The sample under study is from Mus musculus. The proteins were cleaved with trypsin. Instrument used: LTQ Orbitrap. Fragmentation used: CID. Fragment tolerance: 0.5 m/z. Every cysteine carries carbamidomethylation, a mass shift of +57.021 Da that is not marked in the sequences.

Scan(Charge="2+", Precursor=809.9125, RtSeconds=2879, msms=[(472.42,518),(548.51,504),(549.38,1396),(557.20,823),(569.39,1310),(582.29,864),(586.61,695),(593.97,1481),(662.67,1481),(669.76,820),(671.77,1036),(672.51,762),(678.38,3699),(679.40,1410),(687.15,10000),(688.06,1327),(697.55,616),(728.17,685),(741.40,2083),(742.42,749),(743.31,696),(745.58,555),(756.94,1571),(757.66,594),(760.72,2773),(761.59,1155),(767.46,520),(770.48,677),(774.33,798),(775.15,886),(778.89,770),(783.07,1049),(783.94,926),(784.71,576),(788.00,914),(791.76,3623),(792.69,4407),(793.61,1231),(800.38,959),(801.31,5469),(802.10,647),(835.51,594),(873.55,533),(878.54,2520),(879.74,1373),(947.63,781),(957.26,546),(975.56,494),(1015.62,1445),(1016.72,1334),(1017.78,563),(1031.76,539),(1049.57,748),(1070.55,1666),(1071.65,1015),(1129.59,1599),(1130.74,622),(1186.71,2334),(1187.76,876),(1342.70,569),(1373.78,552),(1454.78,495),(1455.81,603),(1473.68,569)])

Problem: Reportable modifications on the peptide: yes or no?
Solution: No reportable modification.

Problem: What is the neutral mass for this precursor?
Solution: 1617.810 Da. Working: subtract the proton mass 1.00728 from the m/z, then multiply by 2.

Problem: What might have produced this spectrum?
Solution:
- VFWGNHSLETSTIK, probability 99%

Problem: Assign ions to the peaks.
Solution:
472.42,b4-18
549.38,y5
593.97,y11^2
678.38,y6
679.40,y6+i
687.15,y12^2
741.40,b6
742.42,b6+i
760.72,y13^2
801.31,prec-18^2
878.54,y8
1015.62,y9
1070.55,b9
1071.65,b9+i
1129.59,y10
1130.74,y10+i
1186.71,y11
1187.76,y11+i
1342.70,b12-17
1454.78,b13-18
1455.81,b13-17

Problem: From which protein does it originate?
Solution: RasGAP-activating-like protein 1 (Rasal1, Q9Z268), residues 160 to 173.

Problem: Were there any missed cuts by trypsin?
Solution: None present.